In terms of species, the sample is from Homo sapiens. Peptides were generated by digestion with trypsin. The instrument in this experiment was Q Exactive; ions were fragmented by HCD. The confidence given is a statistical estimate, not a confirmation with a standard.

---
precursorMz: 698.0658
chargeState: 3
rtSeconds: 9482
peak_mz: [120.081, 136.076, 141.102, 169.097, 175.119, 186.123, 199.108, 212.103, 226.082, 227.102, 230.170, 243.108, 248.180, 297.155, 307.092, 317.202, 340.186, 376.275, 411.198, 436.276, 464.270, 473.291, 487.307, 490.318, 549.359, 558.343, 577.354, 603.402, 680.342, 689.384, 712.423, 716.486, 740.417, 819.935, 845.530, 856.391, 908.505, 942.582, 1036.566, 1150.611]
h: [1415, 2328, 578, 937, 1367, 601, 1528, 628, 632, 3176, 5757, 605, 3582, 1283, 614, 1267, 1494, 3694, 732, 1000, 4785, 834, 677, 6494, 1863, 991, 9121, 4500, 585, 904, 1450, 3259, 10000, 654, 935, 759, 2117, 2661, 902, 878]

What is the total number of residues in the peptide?
Number of residues: 14.

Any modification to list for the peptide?
Yep: a TMT 6/10/11-plex tag on the N-terminus and a TMT 6/10/11-plex tag on K14.

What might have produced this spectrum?
[TMT6plex]-SFIYPAQNPELLNK[TMT6plex] (secure, 99%)

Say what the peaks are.
imm. F (120.081), imm. Y (136.076), internal-PA-CO (141.102), internal-PA (169.097), internal-PE-CO (199.108), internal-NP (212.103), internal-PE (227.102), tag ion (230.170), internal-QN (243.108), internal-PAQ (297.155), b1 (317.202), internal-PEL (340.186), y1 (376.275), internal-PAQN (411.198), a2 (436.276), b2 (464.270), y2-NH3 (473.291), y2 (490.318), a3 (549.359), b3 (577.354), y3 (603.402), a4 (712.423), y4 (716.486), b4 (740.417), y5 (845.530), b6 (908.505), y6 (942.582), b7 (1036.566), b8 (1150.611)

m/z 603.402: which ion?
m/z 603.402 corresponds to y3, i.e. the last 3 residues (LNK), charge 1+.